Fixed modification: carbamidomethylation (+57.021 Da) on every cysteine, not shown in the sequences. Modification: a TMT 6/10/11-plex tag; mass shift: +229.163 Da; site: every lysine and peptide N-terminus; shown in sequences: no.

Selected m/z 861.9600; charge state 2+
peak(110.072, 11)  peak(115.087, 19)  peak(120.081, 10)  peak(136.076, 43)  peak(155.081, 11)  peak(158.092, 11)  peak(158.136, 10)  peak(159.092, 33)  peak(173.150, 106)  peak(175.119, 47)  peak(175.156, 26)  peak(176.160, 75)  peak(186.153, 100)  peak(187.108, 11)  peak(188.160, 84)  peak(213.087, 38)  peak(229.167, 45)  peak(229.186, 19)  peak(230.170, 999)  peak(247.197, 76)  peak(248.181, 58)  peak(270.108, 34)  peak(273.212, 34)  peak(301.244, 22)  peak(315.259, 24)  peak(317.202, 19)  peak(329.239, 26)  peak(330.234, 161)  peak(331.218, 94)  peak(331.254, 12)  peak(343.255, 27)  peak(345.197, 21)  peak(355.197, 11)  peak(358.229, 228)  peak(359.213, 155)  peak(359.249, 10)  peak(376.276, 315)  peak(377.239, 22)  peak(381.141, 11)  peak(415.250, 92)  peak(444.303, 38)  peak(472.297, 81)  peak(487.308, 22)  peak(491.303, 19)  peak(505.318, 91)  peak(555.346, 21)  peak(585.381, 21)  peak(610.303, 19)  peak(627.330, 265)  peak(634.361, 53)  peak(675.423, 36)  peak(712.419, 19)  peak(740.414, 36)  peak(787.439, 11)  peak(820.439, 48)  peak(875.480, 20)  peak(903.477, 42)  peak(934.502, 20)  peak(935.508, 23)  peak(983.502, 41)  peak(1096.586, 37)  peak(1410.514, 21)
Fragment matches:
y1 +K 376.276
y2 +E 505.318
y3 +E 634.361
y4 +W 820.439
y5 +Y 983.502
y6 +L 1096.586
b1 +Q 358.229
b2 +G 415.250
b4 +PD 627.330
b5 +L 740.414
b6 +Y 903.477
y1-NH3 359.249
y2-H2O 487.308
b4-NH3 610.303
a1 330.234
a5 712.419
a6 875.480
internal GPD 270.108
immonium Y 136.076
immonium W 159.092
tag ion 230.170
Likeliest peptide: QGPDLYWEEK - 99%
Molecular formula: C74[13C]8H121N15[15N]2O23
Mass error: +1.4 ppm
Share of listed intensity explained: 63%
Cleavages seen: 8 of 9
Observed mass: 1721.905 Da
Cleavage: one end was not made by the enzyme
Residues whose order the peaks leave open: P3-D4

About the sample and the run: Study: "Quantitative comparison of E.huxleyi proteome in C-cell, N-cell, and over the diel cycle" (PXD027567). The sample was prepared from Emiliania huxleyi. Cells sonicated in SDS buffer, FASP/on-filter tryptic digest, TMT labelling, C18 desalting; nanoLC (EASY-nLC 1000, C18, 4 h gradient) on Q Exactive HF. Proteolytic enzyme: trypsin. MS2 spectra: HCD, acquired on Q Exactive HF.